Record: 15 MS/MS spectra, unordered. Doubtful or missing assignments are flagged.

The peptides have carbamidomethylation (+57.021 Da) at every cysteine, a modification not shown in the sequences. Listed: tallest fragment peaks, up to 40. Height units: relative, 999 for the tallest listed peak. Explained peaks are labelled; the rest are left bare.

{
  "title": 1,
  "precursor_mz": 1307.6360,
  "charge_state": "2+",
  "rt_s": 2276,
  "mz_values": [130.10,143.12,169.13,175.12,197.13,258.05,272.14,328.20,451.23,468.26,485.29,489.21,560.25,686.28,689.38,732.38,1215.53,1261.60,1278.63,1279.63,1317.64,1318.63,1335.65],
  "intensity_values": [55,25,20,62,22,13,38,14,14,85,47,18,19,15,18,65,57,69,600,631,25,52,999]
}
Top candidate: unidentified

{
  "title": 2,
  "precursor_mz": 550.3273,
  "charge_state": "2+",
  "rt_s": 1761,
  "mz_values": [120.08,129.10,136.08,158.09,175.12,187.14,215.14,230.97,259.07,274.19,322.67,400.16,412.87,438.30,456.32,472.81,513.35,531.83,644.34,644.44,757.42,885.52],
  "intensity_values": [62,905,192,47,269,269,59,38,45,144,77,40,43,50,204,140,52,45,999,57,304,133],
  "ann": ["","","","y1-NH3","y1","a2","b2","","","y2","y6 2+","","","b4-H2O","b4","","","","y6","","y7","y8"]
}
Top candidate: TLKLPSGEVR, 0.99
Chemical formula: C48H86N14O15
Intensity explained: 61%

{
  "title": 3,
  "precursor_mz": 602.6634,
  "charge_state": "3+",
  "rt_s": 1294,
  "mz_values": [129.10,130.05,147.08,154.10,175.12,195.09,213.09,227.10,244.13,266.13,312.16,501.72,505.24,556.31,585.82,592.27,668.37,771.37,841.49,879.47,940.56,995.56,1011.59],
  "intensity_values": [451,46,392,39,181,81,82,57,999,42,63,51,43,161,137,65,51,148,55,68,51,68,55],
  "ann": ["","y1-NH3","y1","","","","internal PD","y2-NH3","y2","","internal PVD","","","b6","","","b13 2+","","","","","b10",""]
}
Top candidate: KAAEGVKPVDKPDVQPQ, 0.90
Chemical formula: C79H132N22O26
Intensity explained: 57%

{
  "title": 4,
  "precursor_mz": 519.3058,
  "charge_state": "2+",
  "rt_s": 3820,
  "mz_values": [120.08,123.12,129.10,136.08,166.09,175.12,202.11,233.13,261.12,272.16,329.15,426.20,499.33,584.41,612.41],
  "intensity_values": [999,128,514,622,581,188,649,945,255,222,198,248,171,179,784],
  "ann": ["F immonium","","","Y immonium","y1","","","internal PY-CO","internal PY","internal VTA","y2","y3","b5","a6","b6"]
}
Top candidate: KVTAVIPYF, 0.99
Chemical formula: C52H80N10O12
Intensity explained: 78%

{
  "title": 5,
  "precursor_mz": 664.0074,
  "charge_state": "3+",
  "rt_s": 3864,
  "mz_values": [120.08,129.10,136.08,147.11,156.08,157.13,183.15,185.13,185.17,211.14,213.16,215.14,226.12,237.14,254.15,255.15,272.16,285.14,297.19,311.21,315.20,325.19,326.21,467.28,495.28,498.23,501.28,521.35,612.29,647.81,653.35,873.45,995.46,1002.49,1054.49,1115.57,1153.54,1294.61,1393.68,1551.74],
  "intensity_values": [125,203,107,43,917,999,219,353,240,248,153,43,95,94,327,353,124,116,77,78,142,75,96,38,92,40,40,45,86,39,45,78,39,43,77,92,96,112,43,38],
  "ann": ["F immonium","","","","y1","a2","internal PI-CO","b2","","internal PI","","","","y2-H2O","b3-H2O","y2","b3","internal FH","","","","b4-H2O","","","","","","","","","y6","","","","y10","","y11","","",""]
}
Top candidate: ALSAPIFHVNGDDVEAVVH, 0.90
Chemical formula: C89H136N24O28
Intensity explained: 66%

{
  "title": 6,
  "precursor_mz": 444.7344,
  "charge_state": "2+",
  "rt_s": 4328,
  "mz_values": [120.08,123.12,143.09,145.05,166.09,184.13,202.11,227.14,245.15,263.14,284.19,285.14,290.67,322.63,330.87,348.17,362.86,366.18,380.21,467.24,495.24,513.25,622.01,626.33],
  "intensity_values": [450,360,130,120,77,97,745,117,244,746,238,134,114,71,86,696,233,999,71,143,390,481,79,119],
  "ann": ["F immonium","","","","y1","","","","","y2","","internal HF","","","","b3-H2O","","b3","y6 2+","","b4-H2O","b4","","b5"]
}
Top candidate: EVHFLPF, 0.98
Chemical formula: C45H61N9O10
Intensity explained: 60%

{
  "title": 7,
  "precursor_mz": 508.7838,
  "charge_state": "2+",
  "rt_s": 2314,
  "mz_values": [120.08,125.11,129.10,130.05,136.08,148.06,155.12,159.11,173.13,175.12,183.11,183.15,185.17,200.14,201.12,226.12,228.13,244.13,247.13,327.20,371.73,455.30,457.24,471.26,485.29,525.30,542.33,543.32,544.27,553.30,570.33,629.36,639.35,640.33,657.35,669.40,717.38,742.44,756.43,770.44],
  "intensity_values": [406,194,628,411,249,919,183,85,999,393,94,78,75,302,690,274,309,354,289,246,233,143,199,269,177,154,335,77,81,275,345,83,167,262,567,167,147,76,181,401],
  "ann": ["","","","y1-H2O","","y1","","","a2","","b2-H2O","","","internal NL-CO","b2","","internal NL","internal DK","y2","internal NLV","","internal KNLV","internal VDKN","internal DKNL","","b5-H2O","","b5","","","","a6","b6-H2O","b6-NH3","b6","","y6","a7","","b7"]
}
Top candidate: LSVDKNLVE, 0.98
Chemical formula: C44H77N11O16
Intensity explained: 62%

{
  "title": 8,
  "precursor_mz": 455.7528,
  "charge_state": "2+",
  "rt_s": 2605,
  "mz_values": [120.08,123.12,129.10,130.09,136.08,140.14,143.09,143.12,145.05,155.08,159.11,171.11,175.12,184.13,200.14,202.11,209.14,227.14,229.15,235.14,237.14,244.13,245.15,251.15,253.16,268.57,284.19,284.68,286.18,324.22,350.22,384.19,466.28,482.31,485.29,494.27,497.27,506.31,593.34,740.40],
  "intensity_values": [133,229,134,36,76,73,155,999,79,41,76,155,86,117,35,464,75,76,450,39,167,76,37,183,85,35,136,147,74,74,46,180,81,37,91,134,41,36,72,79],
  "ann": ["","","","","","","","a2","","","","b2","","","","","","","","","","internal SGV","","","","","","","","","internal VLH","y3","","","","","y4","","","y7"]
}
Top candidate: GLSGVLHVE, 0.45 or another sequence or form, 0.55

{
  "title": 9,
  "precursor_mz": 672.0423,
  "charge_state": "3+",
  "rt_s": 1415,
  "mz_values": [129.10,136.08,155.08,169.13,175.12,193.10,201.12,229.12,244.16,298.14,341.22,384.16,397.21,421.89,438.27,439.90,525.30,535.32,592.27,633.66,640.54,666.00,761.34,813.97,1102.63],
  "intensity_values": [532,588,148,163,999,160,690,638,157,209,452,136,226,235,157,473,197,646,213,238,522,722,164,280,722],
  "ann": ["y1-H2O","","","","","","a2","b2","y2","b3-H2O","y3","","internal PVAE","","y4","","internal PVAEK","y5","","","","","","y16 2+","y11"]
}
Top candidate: VESAPVAEKPKAPSSPPPPK selected as M+1, 0.90
Chemical formula: C91H149N23O28
Intensity explained: 51%

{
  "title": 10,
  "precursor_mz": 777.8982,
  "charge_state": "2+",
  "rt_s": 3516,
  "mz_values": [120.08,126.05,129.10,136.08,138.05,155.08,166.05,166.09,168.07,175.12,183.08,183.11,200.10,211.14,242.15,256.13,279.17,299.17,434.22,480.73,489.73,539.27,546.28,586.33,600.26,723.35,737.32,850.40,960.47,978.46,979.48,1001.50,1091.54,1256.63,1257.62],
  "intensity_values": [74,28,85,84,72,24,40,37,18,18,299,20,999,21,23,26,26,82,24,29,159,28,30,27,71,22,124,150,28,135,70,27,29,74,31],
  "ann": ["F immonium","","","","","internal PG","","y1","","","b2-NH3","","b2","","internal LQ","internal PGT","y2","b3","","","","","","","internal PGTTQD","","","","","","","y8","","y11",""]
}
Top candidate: AQVPGTTQDHLQIF, 0.80 or another sequence or form, 0.20

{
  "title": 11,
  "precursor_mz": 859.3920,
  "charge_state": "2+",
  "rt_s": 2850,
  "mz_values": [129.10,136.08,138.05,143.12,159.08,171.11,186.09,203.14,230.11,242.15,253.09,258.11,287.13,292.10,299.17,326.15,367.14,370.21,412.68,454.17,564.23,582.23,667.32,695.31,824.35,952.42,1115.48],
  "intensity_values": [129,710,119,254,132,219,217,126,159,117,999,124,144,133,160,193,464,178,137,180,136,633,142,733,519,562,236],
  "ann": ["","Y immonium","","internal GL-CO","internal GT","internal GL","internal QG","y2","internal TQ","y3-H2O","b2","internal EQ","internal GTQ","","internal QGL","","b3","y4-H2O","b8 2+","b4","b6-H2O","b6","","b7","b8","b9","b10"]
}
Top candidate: DHNSGALEQYGGTQGLA, 0.99
Chemical formula: C71H108N22O28
Intensity explained: 91%

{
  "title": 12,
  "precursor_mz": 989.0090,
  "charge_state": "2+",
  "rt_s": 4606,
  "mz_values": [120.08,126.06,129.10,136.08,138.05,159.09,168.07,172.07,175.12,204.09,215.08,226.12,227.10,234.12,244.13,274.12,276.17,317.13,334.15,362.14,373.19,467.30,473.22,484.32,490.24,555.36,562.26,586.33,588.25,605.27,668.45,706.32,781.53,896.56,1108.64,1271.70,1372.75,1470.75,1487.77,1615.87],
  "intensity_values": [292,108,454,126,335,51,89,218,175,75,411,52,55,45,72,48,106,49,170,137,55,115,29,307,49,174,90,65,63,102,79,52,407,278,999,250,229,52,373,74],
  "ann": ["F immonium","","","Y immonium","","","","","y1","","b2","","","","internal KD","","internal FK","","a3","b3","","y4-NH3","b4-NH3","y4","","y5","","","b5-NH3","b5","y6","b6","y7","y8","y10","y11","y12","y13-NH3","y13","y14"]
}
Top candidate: [Carbamyl]-GNFKDTYPDDLLAPVLR, 0.90
Chemical formula: C89H137N23O28
Intensity explained: 73%

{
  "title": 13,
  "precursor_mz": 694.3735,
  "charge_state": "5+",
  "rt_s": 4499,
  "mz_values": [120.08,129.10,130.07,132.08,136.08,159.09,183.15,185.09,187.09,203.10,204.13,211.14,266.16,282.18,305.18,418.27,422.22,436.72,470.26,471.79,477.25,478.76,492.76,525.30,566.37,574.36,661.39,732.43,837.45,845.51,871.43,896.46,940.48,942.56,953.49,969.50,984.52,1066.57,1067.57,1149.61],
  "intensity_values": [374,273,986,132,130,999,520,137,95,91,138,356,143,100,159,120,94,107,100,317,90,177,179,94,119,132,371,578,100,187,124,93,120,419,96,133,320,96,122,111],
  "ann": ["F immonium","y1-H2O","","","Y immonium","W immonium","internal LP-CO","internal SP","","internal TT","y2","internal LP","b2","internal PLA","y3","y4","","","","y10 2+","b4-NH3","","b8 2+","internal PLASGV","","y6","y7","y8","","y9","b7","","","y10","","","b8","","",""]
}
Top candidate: HKVETEFLPLYTNHGIGLTTWSPLASGVLTGK selected as M+1, 0.80 or HKVETEFLPLYTN[Deamidated]HGIGLTTWSPLASGVLTGK, 0.05
Either deamidation, or the instrument picked a heavier isotope.

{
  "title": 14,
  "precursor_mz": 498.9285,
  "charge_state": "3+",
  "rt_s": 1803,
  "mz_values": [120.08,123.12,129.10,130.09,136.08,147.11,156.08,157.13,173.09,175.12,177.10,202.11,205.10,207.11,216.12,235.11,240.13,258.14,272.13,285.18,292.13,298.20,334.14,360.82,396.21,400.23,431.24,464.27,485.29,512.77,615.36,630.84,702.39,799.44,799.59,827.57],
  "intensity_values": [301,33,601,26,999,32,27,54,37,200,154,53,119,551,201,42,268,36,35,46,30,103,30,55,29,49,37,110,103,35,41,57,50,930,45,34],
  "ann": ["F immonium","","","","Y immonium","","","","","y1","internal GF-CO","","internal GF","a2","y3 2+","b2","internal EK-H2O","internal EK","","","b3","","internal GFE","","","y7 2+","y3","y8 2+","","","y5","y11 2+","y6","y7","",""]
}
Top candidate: AYGFEKPSAIQQR, 0.99
Chemical formula: C67H103N19O20
Intensity explained: 76%

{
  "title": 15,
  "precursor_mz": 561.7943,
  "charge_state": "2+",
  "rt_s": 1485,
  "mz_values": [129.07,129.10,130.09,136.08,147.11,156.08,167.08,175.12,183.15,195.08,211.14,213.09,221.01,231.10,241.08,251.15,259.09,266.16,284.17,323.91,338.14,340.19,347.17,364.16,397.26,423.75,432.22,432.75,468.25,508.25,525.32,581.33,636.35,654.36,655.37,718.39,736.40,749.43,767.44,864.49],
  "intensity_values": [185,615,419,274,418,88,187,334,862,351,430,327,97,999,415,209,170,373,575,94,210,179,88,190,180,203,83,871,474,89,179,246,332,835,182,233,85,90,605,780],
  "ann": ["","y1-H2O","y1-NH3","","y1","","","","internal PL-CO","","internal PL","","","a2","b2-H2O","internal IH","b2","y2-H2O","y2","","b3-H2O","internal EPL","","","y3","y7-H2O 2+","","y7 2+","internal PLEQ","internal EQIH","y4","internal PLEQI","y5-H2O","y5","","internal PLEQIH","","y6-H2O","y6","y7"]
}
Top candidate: EEPLEQIHK, 0.99
Chemical formula: C49H79N13O17
Intensity explained: 81%

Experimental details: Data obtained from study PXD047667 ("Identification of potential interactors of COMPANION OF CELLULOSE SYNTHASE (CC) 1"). The origin of the sample is Arabidopsis thaliana. Experimental condition: material: seedlings; time: 10 days growth; medium: liquid half-strength Murashige and Skoog with 1% sucrose; extract: microsomal fraction, anti-GFP immunoprecipitation. Protease used: trypsin. Instrument used: Q Exactive HF. Fragmentation used: HCD.